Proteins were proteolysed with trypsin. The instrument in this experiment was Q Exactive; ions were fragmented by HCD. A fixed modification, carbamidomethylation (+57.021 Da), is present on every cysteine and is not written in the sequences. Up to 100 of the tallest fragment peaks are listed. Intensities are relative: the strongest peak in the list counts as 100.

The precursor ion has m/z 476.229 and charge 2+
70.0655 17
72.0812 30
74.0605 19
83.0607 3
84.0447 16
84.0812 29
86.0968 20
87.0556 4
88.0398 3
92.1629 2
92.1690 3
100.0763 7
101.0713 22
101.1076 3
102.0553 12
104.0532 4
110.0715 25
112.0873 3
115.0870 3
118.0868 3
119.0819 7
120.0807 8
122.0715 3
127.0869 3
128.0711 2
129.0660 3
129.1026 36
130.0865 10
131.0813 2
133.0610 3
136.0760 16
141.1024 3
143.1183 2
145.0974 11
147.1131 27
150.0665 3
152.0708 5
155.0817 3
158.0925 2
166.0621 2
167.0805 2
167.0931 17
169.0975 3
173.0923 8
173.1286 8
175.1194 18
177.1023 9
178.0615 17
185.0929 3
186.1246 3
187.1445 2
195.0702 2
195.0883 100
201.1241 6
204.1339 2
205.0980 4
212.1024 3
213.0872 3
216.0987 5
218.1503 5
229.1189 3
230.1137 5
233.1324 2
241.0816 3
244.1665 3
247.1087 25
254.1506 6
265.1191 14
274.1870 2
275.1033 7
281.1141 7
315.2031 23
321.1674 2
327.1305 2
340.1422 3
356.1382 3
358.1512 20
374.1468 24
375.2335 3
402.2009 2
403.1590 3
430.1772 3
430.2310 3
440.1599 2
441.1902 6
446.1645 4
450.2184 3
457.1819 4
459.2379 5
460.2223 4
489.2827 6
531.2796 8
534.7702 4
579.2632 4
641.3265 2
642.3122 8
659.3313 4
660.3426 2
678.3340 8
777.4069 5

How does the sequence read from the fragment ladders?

The precursor ion (m/z 476.229, charge 2+) has a neutral mass of 950.443 Da.

We read the y series from the C-terminus, starting from water plus a proton (19.018):
y1 147.1131: +128.0953 = K
y2 218.1503: +71.0372 = A
y3 315.2031: +97.0528 = P
y4 430.2310: +115.0279 = D
y5 531.2796: +101.0486 = T
y6 659.3313: +128.0517 = Q
From the end of the y ladder to the whole peptide (MH+): 292.12 = a gap consistent with E + Y

These steps get as far as [292.12]QTDPAK, leaving the gaps open.

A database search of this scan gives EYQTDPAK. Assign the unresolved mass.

EY accounts for the 292.12 gap (calc. 292.106).
Total: 950.435 Da calculated, 950.443 Da from the precursor.

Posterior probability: 99%
Marked peaks:
immonium P	70.0655
immonium T	74.0605
immonium E-H2O	84.0447
immonium K-NH3	84.0812
immonium D	88.0398
immonium Q	101.0713
immonium K	101.1076
a1	102.0553
y1-H2O	129.1026
y1-NH3	130.0865
immonium Y	136.0760
y1	147.1131
y2-NH3	201.1241
y2	218.1503
a2	265.1191
b2-H2O	275.1033
y3	315.2031
y6-H2O++	321.1674
b3-H2O	403.1590
y4	430.2310
y5	531.2796
y6-H2O	641.3265
y6-NH3	642.3122
y6	659.3313